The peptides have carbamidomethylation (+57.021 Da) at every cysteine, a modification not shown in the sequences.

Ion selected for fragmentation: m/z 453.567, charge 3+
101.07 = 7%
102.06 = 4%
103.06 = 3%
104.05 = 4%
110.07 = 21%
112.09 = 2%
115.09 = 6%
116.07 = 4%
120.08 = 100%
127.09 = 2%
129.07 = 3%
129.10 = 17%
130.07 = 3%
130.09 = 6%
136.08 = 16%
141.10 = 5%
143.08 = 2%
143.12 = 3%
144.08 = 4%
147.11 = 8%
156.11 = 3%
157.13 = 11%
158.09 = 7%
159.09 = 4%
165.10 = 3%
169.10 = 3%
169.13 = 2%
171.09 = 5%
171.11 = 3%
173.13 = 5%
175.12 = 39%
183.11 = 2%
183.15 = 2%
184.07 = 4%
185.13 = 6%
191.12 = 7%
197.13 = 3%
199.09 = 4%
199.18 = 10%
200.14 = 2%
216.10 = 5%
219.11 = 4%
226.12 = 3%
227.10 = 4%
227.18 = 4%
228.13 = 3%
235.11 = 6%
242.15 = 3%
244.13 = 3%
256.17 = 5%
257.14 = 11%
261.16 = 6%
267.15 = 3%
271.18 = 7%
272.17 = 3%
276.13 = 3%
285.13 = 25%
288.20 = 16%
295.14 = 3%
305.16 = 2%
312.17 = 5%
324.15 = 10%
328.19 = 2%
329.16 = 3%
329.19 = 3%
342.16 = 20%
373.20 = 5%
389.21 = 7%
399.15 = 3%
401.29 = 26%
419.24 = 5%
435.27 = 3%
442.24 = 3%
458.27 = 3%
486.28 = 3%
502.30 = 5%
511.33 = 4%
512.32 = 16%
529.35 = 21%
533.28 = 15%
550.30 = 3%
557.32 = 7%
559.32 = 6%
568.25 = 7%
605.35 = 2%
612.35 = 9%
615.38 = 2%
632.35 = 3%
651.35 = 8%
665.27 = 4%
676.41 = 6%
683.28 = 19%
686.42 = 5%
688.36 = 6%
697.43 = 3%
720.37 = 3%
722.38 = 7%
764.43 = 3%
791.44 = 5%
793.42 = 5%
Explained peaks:
- y1, 175.12
- y2, 288.20
- y3, 401.29
- y4, 529.35
- y5, 676.41
- y6, 791.44
- b2, 285.13
- b3, 342.16
- b5, 568.25
- b6, 683.28
- y1-NH3, 158.09
- y2-NH3, 271.18
- y4-H2O, 511.33
- y4-NH3, 512.32
- b3-H2O, 324.15
- b6-H2O, 665.27
- a2, 257.14
- int. IL-CO, 199.18
- int. PE, 227.10
- int. IL, 227.18
- int. QI, 242.15
- int. FQ, 276.13
- int. GPED, 399.15
- imm(Q), 101.07
- imm(E), 102.06
- imm(H), 110.07
- imm(R-NH3), 112.09
- imm(F), 120.08
Peptide call: HFGPEDFQILR (0.99)
Mods: none
Elemental formula: C63H91N17O17
Theoretical neutral mass: 1357.6779 Da
Share of listed intensity explained: 54%
Cleavages seen: 8 of 10
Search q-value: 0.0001
From protein: non-specific serine/threonine protein kinase (stk-10, V5IQP2)
Position in protein: 342-352
Observed mass: 1357.679 Da

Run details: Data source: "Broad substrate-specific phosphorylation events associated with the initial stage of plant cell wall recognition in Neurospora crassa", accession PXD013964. In terms of species, the sample is from Neurospora crassa. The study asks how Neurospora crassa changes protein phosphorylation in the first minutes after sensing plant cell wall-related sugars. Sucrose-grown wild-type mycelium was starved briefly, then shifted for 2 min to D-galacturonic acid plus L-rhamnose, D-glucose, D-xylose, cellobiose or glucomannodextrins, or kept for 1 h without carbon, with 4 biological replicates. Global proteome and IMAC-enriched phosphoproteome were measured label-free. Conditions of this sample: strain: FGSC 2489; genotype: wild type; medium: Vogel's salts, pre-grown on 2% sucrose; treatment: glucomannodextrins; dose: 2 mM; time: 2 minute. Proteins were cut into peptides with trypsin. Acquisition instrument: Q Exactive.